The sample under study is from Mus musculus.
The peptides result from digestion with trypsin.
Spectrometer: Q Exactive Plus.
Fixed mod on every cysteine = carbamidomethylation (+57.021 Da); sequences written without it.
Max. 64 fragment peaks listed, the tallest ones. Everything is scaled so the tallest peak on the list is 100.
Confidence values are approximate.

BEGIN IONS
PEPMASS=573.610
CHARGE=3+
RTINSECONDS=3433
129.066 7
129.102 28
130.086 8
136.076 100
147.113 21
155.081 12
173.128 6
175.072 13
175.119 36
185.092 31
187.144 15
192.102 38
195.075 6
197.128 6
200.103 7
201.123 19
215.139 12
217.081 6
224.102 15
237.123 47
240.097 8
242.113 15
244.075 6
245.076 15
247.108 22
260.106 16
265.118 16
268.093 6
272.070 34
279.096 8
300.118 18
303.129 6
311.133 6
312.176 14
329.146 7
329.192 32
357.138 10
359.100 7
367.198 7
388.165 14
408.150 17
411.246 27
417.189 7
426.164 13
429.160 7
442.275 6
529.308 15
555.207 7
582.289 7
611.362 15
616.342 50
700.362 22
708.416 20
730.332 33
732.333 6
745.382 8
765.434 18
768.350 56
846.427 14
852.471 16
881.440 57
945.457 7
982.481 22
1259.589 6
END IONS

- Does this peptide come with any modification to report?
  No, none.

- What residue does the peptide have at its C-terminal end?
  Residue: arginine (R).

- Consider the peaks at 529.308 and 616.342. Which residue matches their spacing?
  The separation is 87.034, consistent with serine (S) at residue mass 87.032.

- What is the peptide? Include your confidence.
  MQQVGGSGQTESSLPGR
P(correct): 0.99
Next best: -

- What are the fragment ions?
  175.119 → y1
260.106 → b2
329.192 → y3
388.165 → b3
442.275 → y4
529.308 → y5
616.342 → y6
745.382 → y7
846.427 → y8

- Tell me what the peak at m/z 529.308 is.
  m/z 529.308 corresponds to y5, i.e. the last 5 residues (SLPGR), charge 1+.

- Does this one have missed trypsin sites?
  Count: 0.

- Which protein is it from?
  C-Jun-amino-terminal kinase-interacting protein 3 (Mapk8ip3, Q9ESN9), residues 184 to 200.

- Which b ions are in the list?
  b2 and b3.